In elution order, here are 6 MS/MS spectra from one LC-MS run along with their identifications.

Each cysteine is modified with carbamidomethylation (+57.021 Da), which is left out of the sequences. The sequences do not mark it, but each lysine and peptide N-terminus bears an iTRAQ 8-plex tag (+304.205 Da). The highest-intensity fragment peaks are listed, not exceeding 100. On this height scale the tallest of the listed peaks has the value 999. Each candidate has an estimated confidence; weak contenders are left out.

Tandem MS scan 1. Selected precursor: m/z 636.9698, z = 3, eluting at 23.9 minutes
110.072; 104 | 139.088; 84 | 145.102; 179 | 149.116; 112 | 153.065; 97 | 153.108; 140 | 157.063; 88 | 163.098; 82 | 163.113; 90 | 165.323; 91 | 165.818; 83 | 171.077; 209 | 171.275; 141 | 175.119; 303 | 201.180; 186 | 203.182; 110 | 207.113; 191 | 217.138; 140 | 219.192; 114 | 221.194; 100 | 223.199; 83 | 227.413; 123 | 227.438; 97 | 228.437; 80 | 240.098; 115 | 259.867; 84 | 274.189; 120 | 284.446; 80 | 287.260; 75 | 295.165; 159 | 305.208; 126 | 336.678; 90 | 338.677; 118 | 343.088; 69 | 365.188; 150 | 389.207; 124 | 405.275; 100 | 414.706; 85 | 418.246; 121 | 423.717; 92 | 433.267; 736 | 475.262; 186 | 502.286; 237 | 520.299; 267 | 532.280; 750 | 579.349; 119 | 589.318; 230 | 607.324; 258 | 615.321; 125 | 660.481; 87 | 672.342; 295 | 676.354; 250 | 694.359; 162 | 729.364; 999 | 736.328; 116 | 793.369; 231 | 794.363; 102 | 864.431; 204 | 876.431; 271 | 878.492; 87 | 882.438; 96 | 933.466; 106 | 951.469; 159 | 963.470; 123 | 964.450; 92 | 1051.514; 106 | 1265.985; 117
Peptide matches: {"QSSSTSSFGGM(ox)GGGSVR": "confident"}
Elemental formula: C69[13C]7H125N24[15N]O30S | Intensity explained: 47% | Precursor neutral mass: 1907.888 Da
Labelled peaks: y1 at 175.12 | y2 at 274.19 | y4 at 418.25 | y5 at 475.26 | y6 at 532.28 | y8 at 736.33 | y9 at 793.37 | b1 at 433.27 | b2 at 520.30 | b3 at 607.32 | b4 at 694.36 | b6 at 882.44 | y8-CH4SO at 672.34 | y10-CH4SO at 876.43 | b2-H2O at 502.29 | b3-H2O at 589.32 | b4-H2O at 676.35 | b6-H2O at 864.43 | b7-H2O at 951.47 | a1 at 405.28 | a3 at 579.35 | tag ion at 305.21

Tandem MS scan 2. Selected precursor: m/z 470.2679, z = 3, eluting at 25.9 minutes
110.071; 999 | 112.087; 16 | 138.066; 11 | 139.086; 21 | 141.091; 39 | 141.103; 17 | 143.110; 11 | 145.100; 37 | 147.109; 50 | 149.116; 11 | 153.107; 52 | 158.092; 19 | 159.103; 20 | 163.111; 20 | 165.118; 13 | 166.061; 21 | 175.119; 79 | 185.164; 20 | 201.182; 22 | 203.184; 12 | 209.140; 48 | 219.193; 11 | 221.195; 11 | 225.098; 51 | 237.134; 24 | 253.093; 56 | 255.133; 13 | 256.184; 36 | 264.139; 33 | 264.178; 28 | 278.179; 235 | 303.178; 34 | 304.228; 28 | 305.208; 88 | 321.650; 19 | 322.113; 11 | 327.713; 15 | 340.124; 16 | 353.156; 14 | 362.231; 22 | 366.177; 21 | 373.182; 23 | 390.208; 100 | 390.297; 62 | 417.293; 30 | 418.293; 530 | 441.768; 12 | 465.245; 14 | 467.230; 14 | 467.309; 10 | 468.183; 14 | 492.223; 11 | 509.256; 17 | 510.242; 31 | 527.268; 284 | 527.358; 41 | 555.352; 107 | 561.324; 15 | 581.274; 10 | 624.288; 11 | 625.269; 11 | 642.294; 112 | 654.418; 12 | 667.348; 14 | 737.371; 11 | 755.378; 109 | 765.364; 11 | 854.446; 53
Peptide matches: {"IHVIDHSGAR": "confident"}
Elemental formula: C54[13C]7H101N20[15N]O17 | Intensity explained: 82% | Precursor neutral mass: 1407.782 Da
Labelled peaks: y1 at 175.12 | y3 at 303.18 | y4 at 390.21 | y5 at 527.27 | y5(2+) at 264.14 | y6 at 642.29 | y6(2+) at 321.65 | y7 at 755.38 | y8 at 854.45 | b1 at 418.29 | b2 at 555.35 | b2(2+) at 278.18 | b3 at 654.42 | b3(2+) at 327.71 | b5(2+) at 441.77 | y1-NH3 at 158.09 | y4-NH3 at 373.18 | y5-H2O at 509.26 | y5-NH3 at 510.24 | y5-H2O(2+) at 255.13 | y6-H2O at 624.29 | y6-NH3 at 625.27 | y7-H2O at 737.37 | a1 at 390.30 | a2 at 527.36 | internal HV-CO at 209.14 | internal HS at 225.10 | internal HV at 237.13 | internal DH at 253.09 | internal DHS-H2O at 322.11 | internal DHS at 340.12 | internal HSGA at 353.16 | internal IDH at 366.18 | internal HVID at 465.25 | imm H at 110.07 | imm R-NH3 at 112.09

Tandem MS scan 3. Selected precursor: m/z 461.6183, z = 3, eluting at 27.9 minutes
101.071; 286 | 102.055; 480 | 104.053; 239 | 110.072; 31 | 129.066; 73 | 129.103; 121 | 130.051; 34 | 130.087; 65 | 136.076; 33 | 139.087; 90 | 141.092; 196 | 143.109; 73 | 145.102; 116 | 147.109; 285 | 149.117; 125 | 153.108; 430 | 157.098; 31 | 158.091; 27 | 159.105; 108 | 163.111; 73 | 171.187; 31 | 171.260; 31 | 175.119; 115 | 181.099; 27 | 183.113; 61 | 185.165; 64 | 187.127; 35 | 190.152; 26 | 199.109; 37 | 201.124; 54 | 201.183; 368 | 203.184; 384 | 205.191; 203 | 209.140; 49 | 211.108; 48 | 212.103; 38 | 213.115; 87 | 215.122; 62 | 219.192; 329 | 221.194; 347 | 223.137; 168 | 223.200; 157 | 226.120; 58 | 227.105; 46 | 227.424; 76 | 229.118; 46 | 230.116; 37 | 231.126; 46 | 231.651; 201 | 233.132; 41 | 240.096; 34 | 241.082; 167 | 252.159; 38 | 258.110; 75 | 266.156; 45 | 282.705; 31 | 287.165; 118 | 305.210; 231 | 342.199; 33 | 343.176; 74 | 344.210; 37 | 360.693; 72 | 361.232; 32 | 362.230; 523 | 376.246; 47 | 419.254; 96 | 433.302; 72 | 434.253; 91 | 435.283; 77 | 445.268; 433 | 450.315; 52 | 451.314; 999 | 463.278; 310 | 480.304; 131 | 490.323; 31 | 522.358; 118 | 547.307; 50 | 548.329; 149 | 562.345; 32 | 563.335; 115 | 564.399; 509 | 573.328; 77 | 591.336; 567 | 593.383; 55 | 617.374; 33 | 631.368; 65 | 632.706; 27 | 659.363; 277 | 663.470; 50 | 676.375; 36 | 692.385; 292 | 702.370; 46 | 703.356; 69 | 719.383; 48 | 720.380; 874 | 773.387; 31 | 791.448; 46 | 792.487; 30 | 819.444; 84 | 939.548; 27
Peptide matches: {"GTQEVLK": "confident"}
Elemental formula: C47[13C]14H107N15[15N]2O18 | Intensity explained: 45% | Precursor neutral mass: 1381.833 Da
Labelled peaks: y1 at 451.31 | y2 at 564.40 | y2(2+) at 282.71 | y3 at 663.47 | b1 at 362.23 | b2 at 463.28 | b3 at 591.34 | b4 at 720.38 | b5 at 819.44 | y1-H2O at 433.30 | b2-H2O at 445.27 | b3-H2O at 573.33 | b4-H2O at 702.37 | b4-NH3 at 703.36 | a2 at 435.28 | a3 at 563.34 | a4 at 692.39 | a5 at 791.45 | internal EVL at 342.20 | imm Q at 101.07 | imm E at 102.06 | tag ion at 305.21

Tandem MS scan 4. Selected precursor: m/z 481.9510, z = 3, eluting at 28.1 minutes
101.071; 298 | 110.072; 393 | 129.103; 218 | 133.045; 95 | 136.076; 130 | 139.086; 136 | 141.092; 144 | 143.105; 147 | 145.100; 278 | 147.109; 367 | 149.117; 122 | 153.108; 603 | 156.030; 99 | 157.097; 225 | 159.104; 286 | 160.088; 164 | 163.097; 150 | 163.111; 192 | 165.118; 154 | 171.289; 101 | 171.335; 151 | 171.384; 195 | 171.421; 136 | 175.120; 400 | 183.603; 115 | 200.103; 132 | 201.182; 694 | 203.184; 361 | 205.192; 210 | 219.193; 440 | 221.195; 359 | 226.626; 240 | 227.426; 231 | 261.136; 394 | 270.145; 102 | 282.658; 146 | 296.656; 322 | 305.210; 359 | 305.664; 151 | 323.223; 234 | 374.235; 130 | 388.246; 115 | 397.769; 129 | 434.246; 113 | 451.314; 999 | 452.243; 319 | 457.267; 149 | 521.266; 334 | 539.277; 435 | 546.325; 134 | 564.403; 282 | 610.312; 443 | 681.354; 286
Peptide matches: {"M(ox)SAAQALK": "confident"}
Elemental formula: C48[13C]14H110N16[15N]2O18S | Intensity explained: 28% | Precursor neutral mass: 1442.831 Da
Labelled peaks: y1 at 451.31 | y2 at 564.40 | b1 at 452.24 | b2 at 539.28 | b3 at 610.31 | b4 at 681.35 | b2-H2O at 521.27 | imm Q at 101.07 | tag ion at 305.21

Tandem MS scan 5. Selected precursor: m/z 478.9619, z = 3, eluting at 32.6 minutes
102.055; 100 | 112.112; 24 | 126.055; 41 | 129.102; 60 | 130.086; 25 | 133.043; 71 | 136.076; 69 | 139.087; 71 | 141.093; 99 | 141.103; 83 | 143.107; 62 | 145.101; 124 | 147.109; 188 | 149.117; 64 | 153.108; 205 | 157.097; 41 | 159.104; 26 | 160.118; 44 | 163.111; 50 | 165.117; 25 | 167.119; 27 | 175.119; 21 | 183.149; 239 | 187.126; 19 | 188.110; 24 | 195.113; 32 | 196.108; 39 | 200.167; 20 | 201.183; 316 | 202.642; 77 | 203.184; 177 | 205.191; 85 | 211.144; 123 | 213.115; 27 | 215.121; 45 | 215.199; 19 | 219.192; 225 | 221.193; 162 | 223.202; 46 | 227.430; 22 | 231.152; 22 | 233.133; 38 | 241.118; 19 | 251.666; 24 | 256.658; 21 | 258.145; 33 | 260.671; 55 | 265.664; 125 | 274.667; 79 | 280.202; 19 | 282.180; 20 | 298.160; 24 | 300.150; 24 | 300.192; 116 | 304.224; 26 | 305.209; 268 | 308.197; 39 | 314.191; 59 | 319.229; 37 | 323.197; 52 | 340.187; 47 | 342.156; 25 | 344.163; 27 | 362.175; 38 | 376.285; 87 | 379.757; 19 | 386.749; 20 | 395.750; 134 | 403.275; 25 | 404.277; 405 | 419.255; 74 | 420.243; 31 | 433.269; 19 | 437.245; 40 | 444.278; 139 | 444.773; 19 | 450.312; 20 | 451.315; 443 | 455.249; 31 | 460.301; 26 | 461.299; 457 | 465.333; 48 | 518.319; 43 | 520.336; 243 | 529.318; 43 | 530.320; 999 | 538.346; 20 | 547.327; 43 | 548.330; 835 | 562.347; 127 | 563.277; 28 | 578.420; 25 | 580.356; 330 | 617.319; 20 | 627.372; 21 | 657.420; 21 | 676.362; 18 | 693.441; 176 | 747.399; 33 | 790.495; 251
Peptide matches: {"VGSPPLEK": "confident"}
Elemental formula: C51[13C]14H111N15[15N]2O18 | Intensity explained: 56% | Precursor neutral mass: 1433.864 Da
Labelled peaks: y1 at 451.32 | y2 at 580.36 | y3 at 693.44 | y4 at 790.50 | y4(2+) at 395.75 | y5(2+) at 444.28 | b1 at 404.28 | b2 at 461.30 | b3 at 548.33 | y2-H2O at 562.35 | b3-H2O at 530.32 | b4-H2O at 627.37 | a1 at 376.29 | a3 at 520.34 | internal PL-CO at 183.15 | internal PP at 195.11 | internal PL at 211.14 | internal PPL at 308.20 | imm E at 102.06 | tag ion at 305.21

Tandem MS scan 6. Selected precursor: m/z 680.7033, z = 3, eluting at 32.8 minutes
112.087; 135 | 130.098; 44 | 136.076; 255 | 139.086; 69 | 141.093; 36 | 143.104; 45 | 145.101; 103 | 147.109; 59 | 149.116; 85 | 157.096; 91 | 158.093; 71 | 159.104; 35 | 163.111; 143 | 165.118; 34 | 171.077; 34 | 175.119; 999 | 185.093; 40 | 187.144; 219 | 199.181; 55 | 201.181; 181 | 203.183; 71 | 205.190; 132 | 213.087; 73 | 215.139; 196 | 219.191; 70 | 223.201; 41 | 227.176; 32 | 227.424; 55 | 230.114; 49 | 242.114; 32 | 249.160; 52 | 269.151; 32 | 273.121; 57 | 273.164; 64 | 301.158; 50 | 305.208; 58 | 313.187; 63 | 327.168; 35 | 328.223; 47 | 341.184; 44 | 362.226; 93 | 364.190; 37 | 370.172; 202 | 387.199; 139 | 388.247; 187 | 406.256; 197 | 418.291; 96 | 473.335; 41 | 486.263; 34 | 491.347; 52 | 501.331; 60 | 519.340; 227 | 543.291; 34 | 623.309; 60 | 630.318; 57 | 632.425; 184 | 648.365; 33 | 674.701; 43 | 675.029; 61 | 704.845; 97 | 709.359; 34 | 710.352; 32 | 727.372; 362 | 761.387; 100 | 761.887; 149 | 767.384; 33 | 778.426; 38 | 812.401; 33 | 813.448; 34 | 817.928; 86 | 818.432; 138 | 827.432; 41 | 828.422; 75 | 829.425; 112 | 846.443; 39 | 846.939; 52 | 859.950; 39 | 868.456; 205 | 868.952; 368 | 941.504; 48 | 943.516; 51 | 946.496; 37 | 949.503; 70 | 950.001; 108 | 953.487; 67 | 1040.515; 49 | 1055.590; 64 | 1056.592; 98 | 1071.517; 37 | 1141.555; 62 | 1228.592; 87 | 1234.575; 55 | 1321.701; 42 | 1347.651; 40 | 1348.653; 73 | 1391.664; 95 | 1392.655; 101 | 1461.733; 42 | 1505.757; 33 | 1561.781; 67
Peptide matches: {"TIIYSTSSRPSGVPDR": "confident"}
Elemental formula: C81[13C]7H146N25[15N]O29 | Intensity explained: 51% | Precursor neutral mass: 2039.088 Da
Labelled peaks: y1 at 175.12 | y3 at 387.20 | y4 at 486.26 | y5 at 543.29 | y6 at 630.32 | y7 at 727.37 | y7(2+) at 364.19 | y12(2+) at 623.31 | y13(2+) at 704.85 | y14(2+) at 761.39 | y15(2+) at 817.93 | b1 at 406.26 | b2 at 519.34 | b3 at 632.43 | y1-NH3 at 158.09 | y2-NH3 at 273.12 | y3-NH3 at 370.17 | y7-H2O at 709.36 | y7-NH3 at 710.35 | y9-NH3 at 953.49 | y10-NH3 at 1040.52 | y11-NH3 at 1141.56 | y12-NH3 at 1228.59 | y13-NH3 at 1391.66 | b2-H2O at 501.33 | b9-H2O(2+) at 648.37 | a2 at 491.35 | precursor-H2O(3+) at 674.70 | precursor-NH3(3+) at 675.03 | internal GV at 157.10 | internal PS at 185.09 | internal II-CO at 199.18 | internal PD at 213.09 | internal II at 227.18 | internal PSG at 242.11 | internal PSGV at 341.18 | imm R-NH3 at 112.09 | imm Y at 136.08 | y14(2+) M+1 at 761.89 | y15(2+) M+1 at 818.43

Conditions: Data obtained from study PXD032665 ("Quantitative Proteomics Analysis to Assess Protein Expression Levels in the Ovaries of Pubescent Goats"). Derived from Capra hircus. The sample: strain: Anhui white goat; material: ovary; itraq mix: prepubertal and pubertal ovaries. Digestion of the proteins employed trypsin. For these measurements the instrument was Q Exactive HF.